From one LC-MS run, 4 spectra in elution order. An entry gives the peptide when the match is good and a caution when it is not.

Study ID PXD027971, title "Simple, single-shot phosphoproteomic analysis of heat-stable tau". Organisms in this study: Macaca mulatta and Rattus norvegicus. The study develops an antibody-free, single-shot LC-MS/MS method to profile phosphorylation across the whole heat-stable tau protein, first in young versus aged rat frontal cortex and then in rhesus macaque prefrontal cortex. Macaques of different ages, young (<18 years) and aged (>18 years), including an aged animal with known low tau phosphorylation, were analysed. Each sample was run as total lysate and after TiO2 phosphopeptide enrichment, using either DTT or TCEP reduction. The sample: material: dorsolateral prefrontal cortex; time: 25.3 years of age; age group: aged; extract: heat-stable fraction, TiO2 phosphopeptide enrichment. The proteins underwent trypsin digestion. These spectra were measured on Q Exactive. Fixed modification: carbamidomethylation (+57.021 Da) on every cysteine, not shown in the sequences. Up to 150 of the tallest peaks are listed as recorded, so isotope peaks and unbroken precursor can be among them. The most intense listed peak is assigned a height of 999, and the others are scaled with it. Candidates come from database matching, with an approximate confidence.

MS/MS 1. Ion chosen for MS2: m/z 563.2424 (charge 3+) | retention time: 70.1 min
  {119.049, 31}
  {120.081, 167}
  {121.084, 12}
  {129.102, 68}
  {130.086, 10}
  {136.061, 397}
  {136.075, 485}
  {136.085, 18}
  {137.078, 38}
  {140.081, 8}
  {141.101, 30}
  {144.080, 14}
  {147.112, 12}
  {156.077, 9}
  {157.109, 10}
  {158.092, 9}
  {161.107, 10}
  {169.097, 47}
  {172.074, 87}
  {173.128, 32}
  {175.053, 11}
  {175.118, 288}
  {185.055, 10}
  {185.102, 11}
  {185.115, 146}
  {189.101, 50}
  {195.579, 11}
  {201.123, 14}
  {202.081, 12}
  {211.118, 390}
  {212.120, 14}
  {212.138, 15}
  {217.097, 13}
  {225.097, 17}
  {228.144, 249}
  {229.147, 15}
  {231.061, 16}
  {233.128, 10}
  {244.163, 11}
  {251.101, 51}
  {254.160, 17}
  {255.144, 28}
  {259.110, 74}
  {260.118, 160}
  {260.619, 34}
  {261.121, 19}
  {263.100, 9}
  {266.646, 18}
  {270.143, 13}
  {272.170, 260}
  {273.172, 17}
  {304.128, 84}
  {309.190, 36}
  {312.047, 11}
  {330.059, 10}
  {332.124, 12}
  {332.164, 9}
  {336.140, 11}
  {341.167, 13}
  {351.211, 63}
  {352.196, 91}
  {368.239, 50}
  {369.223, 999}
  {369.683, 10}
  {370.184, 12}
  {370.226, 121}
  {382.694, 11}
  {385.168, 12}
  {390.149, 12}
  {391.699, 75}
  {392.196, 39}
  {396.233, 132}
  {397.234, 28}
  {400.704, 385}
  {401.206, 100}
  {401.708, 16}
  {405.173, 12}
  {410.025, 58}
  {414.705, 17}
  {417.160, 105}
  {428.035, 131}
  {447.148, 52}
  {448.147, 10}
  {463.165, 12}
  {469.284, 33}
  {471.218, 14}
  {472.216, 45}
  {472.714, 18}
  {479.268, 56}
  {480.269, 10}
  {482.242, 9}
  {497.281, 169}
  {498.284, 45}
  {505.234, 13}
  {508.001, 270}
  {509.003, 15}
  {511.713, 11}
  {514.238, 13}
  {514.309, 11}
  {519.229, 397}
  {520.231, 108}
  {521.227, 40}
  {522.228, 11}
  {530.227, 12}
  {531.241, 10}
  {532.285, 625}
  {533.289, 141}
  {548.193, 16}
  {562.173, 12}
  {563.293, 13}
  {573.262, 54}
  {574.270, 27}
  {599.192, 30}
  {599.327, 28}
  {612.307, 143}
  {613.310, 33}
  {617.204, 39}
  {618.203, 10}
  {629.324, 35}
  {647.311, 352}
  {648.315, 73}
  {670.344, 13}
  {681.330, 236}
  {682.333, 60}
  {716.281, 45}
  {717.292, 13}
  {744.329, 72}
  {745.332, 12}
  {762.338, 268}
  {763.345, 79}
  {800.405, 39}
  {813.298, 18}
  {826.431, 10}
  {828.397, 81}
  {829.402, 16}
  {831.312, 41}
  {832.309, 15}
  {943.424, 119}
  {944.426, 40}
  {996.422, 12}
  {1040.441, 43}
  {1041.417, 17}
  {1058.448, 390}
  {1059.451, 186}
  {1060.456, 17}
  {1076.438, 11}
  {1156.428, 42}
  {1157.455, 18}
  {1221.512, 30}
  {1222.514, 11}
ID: ARPATDS(+79.97)FDDYPPR (0.99)
Calculated monoisotopic mass: 1686.7039 Da
Precursor error: +0.9 ppm
Explained intensity: 65%
Peak labels:
* 369.223 = y3
* 532.285 = y4
* 136.075 = imm(Y)
* 211.118 = b2-NH3
* 1058.448 = b10-H3PO4
* 647.311 = y5
* 175.118 = y1
* 762.338 = y6
* 272.170 = y2
* 228.144 = b2
* 681.330 = b7-H3PO4
* 1059.451 = b10-H3PO4 isotope
* 497.281 = b5
* 120.081 = imm(F)
* 185.115 = y3++
* 612.307 = b6
* 533.289 = y4 isotope
* 396.233 = b4
* 370.226 = y3 isotope
* 943.424 = b9-H3PO4
* 352.196 = y3-NH3
* 828.397 = b8-H3PO4
* 763.345 = y6 isotope
* 648.315 = y5 isotope
* 744.329 = y6-H2O
* 351.211 = y3-H2O
* 682.333 = b7-H3PO4 isotope
* 479.268 = b5-H2O
* 368.239 = a4
* 169.097 = int(PA)
* 498.284 = b5 isotope
* 472.216 = b9-H3PO4++
* 1156.428 = b10
* 944.426 = b9-H3PO4 isotope
* 137.078 = imm(Y) isotope
* 469.284 = a5
* 613.310 = b6 isotope
* 141.101 = int(PA-CO)
* 1221.512 = b11-H3PO4
* 255.144 = y2-NH3
* 397.234 = b4 isotope
* 261.121 = int(YP)
* 472.714 = b9-H3PO4++ isotope
* 266.646 = y4++
* 1060.456 = b10-H3PO4 2nd isotope
* 254.160 = y2-H2O
* 273.172 = y2 isotope
* 414.705 = b8-H3PO4++
* 231.061 = int(DD)
* 829.402 = b8-H3PO4 isotope
* 229.147 = b2 isotope
* 212.120 = b2-NH3 isotope
* 270.143 = int(PAT)
* 341.167 = b7-H3PO4++
* 385.168 = int(PATD)
* 121.084 = imm(F) isotope
* 745.332 = y6-H2O isotope
* 1222.514 = b11-H3PO4 isotope
* 233.128 = int(YP-CO)
* 480.269 = b5-H2O isotope
* 157.109 = y1-H2O
* 158.092 = y1-NH3
* 263.100 = int(FD)

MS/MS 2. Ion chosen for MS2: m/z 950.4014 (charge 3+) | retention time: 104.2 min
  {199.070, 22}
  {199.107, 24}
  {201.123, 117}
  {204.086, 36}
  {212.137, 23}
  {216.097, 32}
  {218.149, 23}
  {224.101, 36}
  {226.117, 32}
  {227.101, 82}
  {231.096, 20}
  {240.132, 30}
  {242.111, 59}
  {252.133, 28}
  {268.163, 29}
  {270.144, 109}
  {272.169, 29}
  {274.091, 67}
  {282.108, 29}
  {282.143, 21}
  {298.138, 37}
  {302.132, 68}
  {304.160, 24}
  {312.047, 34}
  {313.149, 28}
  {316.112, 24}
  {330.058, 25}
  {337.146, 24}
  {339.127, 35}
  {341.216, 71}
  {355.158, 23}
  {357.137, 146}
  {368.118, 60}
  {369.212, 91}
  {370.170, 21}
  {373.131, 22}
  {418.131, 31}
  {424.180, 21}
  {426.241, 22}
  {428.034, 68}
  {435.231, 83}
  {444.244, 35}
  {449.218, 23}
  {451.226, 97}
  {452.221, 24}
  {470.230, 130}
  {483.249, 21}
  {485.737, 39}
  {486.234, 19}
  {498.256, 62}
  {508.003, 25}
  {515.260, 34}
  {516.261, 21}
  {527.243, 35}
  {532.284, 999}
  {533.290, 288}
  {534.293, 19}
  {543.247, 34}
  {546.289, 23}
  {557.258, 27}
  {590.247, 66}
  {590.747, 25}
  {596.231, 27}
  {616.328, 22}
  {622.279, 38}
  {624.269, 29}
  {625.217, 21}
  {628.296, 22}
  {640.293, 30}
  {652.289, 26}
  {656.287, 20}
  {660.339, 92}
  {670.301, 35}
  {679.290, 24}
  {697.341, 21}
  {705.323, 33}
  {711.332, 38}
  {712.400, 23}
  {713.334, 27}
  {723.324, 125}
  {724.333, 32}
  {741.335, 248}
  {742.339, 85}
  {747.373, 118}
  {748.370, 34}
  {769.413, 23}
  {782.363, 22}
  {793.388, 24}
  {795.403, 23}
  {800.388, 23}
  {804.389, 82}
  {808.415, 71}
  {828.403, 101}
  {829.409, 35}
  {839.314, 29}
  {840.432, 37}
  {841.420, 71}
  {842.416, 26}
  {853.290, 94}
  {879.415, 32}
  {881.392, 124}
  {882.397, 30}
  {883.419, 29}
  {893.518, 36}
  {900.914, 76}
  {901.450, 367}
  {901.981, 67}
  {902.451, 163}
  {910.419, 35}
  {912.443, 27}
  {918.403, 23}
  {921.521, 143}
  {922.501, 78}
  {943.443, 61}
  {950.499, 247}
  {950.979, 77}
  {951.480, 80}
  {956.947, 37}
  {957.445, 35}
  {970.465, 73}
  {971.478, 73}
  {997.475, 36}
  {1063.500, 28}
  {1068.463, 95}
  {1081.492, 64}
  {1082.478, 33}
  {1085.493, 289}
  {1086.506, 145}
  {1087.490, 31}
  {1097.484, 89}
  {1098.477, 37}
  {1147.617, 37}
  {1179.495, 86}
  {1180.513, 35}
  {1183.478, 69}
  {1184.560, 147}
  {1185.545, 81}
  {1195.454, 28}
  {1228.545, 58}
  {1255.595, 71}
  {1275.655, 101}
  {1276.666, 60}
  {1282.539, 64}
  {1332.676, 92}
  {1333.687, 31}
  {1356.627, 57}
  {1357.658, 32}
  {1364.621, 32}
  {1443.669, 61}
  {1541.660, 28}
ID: TVS(+79.97)VEGDAPGSDLSTAVDS(+79.97)PGSQPPYR (0.95)
Calculated monoisotopic mass: 2848.1841 Da
Precursor error: -0.6 ppm
Explained intensity: 52%
Peak labels:
* 532.284 = y4
* 901.450 = y8
* 1085.493 = y10-H3PO4
* 533.290 = y4 isotope
* 741.335 = b8-H3PO4
* 902.451 = y8 isotope
* 1184.560 = y11-H3PO4
* 357.137 = int(PGSD)
* 1086.506 = y10-H3PO4 isotope
* 747.373 = y6
* 201.123 = b2
* 270.144 = b3-H3PO4
* 451.226 = y8++
* 1068.463 = y9
* 660.339 = y5
* 369.212 = b4-H3PO4
* 1097.484 = b12-H3PO4
* 742.339 = b8-H3PO4 isotope
* 435.231 = y3
* 804.389 = y7
* 970.465 = y9-H3PO4
* 1255.595 = y12-H3PO4
* 1183.478 = y10
* 1282.539 = y11
* 498.256 = b5-H3PO4
* 1443.669 = y14-H3PO4
* 368.118 = b3
* 242.111 = int(PGS)
* 1356.627 = y13-H3PO4
* 485.737 = y9-H3PO4++
* 956.947 = y19-H3PO4++
* 224.101 = int(PGS-H2O)
* 670.301 = b7-H3PO4
* 957.445 = y19-H3PO4++ isotope
* 515.260 = y4-NH3
* 543.247 = y10-H3PO4++
* 226.117 = int(QP)
* 216.097 = int(SQ)
* 839.314 = b8
* 313.149 = int(SQP)
* 1541.660 = y14
* 1195.454 = b12
* 596.231 = b5
* 373.131 = int(EGDA)
* 628.296 = y12-H3PO4++
* 516.261 = y4-NH3 isotope
* 370.170 = int(PGSQ)
* 534.293 = y4 2nd isotope
* 486.234 = int(QPPY)

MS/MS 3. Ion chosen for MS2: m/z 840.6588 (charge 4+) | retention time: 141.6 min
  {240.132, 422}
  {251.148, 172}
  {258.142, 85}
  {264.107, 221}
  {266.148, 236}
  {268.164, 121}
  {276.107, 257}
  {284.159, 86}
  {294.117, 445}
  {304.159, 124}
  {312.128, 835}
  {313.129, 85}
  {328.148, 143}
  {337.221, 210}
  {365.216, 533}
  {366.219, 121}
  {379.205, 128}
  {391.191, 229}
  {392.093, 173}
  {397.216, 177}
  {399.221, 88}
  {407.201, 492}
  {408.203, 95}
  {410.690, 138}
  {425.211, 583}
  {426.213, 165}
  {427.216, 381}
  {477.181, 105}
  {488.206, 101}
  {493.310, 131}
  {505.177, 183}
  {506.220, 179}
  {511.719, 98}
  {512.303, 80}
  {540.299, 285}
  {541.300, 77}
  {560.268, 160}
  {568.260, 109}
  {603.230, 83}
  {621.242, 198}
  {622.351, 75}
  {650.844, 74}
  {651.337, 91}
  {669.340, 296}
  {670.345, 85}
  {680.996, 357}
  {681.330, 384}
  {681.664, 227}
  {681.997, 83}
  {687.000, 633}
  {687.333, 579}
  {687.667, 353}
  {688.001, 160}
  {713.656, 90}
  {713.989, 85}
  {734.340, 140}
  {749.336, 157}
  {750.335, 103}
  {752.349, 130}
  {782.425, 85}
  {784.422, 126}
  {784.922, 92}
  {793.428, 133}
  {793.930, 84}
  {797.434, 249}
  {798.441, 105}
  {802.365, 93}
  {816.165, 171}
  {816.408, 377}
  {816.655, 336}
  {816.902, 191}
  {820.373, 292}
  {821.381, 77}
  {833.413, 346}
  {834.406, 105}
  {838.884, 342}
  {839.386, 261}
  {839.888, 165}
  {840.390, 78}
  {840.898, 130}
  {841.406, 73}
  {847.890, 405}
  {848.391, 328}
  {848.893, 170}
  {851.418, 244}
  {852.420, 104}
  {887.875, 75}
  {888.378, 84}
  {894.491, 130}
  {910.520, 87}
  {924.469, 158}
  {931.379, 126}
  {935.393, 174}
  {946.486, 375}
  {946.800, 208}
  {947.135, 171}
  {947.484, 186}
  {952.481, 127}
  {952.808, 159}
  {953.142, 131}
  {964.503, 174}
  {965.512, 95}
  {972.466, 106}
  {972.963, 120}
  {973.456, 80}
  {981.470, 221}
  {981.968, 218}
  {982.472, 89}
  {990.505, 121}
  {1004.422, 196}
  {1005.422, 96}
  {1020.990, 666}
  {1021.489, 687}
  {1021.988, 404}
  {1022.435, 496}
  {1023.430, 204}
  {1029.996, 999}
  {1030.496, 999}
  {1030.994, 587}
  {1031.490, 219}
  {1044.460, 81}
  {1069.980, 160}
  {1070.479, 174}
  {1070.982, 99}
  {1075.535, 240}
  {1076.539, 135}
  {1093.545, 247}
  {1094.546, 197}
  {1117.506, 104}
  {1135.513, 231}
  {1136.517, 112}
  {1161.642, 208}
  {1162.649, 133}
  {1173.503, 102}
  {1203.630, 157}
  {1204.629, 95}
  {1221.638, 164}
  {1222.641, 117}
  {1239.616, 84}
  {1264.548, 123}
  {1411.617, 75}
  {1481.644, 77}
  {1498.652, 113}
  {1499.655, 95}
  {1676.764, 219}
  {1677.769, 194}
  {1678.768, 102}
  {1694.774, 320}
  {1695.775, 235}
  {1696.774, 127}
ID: SSHLPTEVIEKPPAVPVS(+79.97)FEISDAKDDSER (0.60); else SS(+79.97)HLPTEVIEKPPAVPVSFEISDAKDDSER (0.15); else SSHLPT(+79.97)EVIEKPPAVPVSFEISDAKDDSER (0.10); else S(+79.97)SHLPTEVIEKPPAVPVSFEISDAKDDSER (0.10)
The fragments leave the site open.
Peak labels (best match):
* 312.128 = b3
* 1021.489 = y19-H3PO4++ isotope
* 1020.990 = y19-H3PO4++
* 425.211 = b4
* 365.216 = int(PPAV)
* 1022.435 = y9
* 407.201 = b4-H2O
* 294.117 = b3-H2O
* 240.132 = int(EK-H2O)
* 1021.988 = y19-H3PO4++ 2nd isotope
* 427.216 = int(PTEV)
* 946.486 = b9-H2O
* 833.413 = b8-H2O
* 838.884 = y15-H3PO4++
* 669.340 = int(PTEVIE)
* 820.373 = y7
* 540.299 = int(PTEVI)
* 839.386 = y15-H3PO4++ isotope
* 1093.545 = b10
* 851.418 = b8
* 1075.535 = b10-H2O
* 266.148 = int(PPA)
* 1135.513 = y10
* 391.191 = y3
* 1676.764 = y15-H3PO4
* 1023.430 = y9 isotope
* 621.242 = y5
* 1094.546 = b10 isotope
* 1004.422 = y9-H2O
* 1677.769 = y15-H3PO4 isotope
* 947.484 = b9-H2O isotope
* 506.220 = y4
* 397.216 = a4
* 1070.479 = y19++ isotope
* 935.393 = y8
* 964.503 = b9
* 251.148 = int(HL)
* 426.213 = b4 isotope
* 839.888 = y15-H3PO4++ 2nd isotope
* 1221.638 = b11
* 1069.980 = y19++
* 1203.630 = b11-H2O
* 749.336 = y6
* 328.148 = int(PTE)
* 734.340 = b7-H2O
* 410.690 = y7++
* 1076.539 = b10-H2O isotope
* 793.428 = b15++
* 752.349 = b7
* 784.422 = b15-H2O++
* 304.159 = y2
* 1264.548 = y11
* 268.164 = int(PAV)
* 366.219 = int(PPAV) isotope
* 972.963 = y18-H3PO4++ isotope
* 1222.641 = b11 isotope
* 1136.517 = y10 isotope
* 568.260 = y10++
* 972.466 = y18-H3PO4++
* 852.420 = b8 isotope
* 1117.506 = y10-H2O
* 750.335 = y6 isotope
* 1678.768 = y15-H3PO4 2nd isotope
* 488.206 = y4-H2O
* 1070.982 = y19++ 2nd isotope
* 511.719 = y9++
* 1005.422 = y9-H2O isotope
* 965.512 = b9 isotope
* 1204.629 = b11-H2O isotope
* 408.203 = b4-H2O isotope
* 802.365 = y7-H2O
* 784.922 = b15-H2O++ isotope
* 651.337 = b12-NH3++
* 713.656 = y19+++
* 670.345 = int(PTEVIE) isotope
* 713.989 = y19+++ isotope
* 313.129 = b3 isotope
* 258.142 = int(EK)
* 888.378 = y15++ isotope
* 793.930 = b15++ isotope
* 603.230 = y5-H2O
* 973.456 = y18-H3PO4++ 2nd isotope
* 840.390 = y15-H3PO4++ 3rd isotope
* 821.381 = y7 isotope
* 541.300 = int(PTEVI) isotope
* 887.875 = y15++
* 1411.617 = y12
* 650.844 = b12-H2O++

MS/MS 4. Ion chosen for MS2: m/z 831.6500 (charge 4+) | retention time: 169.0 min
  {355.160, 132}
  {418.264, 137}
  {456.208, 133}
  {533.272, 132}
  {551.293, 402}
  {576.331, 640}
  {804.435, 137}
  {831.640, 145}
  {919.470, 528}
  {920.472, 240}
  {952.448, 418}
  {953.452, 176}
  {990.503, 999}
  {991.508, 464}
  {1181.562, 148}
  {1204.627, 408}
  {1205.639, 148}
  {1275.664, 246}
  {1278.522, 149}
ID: HLSNVSS(+79.97)TGSIDMVDSPQLATLADEVSASLAK (0.30); else HLSNVS(+79.97)STGSIDMVDSPQLATLADEVSASLAK (0.25); else HLSNVSSTGS(+79.97)IDMVDSPQLATLADEVSASLAK (0.15); else HLSNVSST(+79.97)GSIDMVDSPQLATLADEVSASLAK (0.15)
The fragments leave the site open.
Peak labels (best match):
* 990.503 = y10
* 576.331 = y6
* 919.470 = y9
* 991.508 = y10 isotope
* 952.448 = b10-H3PO4
* 1204.627 = y12
* 551.293 = b5
* 1275.664 = y13
* 920.472 = y9 isotope
* 953.452 = b10-H3PO4 isotope
* 1278.522 = b12
* 1205.639 = y12 isotope
* 831.640 = prec++++
* 804.435 = y8
* 418.264 = y4
* 533.272 = b11-H3PO4++